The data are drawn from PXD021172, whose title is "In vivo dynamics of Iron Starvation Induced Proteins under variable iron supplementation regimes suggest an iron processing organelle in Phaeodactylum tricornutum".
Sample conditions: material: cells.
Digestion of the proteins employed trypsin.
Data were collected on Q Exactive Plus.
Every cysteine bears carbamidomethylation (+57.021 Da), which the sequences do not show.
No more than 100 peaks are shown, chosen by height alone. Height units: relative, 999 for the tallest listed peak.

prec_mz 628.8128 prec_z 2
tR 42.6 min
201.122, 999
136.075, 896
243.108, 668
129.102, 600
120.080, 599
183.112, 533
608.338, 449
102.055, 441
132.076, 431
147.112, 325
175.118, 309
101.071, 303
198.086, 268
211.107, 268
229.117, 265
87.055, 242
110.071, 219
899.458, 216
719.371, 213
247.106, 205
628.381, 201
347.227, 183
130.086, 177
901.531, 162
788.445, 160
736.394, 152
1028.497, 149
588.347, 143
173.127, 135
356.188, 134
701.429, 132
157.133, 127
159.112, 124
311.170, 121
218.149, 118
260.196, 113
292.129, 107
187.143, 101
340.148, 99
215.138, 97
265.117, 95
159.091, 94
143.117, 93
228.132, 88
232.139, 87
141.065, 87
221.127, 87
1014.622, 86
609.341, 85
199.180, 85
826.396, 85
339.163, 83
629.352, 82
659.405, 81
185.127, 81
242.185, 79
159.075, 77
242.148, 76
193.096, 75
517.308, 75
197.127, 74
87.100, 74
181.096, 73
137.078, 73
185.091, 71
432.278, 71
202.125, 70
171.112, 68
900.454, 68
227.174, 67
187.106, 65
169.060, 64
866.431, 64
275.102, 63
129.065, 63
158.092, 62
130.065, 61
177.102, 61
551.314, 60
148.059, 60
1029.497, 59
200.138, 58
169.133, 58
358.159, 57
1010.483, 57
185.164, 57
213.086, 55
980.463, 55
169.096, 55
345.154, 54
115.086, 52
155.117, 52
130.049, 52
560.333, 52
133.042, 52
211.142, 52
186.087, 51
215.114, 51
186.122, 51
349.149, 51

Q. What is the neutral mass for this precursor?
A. The m/z less the proton mass (1.00728), all multiplied by 2, is 1255.611 Da.

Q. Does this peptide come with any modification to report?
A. Negative.

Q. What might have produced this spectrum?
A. EVEYQGGFSLK
Probability correct: 0.99
Alternatives: nothing close

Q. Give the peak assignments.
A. a2 = 201.12, imm(Y) = 136.08, QGG internal = 243.11, y1-18 = 129.10, imm(F) = 120.08, y6 = 608.34, a1 = 102.06, y1 = 147.11, imm(Q) = 101.07, b2-18 = 211.11, b2 = 229.12, y8 = 899.46, y7-17 = 719.37, y3 = 347.23, y1-17 = 130.09, y7 = 736.39, y9 = 1028.50, y2 = 260.20, GFS internal = 292.13, b3-18 = 340.15, y6 isotope = 609.34, y2-18 = 242.19, imm(Y) isotope = 137.08, a2 isotope = 202.13, y8 isotope = 900.45, y5 = 551.31, y9 isotope = 1029.50, b3 = 358.16, y9-18 = 1010.48, YQG internal = 349.15

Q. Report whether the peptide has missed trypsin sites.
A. No missed sites.

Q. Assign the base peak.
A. It is a2 at m/z 201.122: the first 2 residues (EV), charge 1+, minus CO.

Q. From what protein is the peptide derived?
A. SEC7 domain-containing protein (PTTT1_LOCUS23161, A0A8J9X405), residues 76 to 86.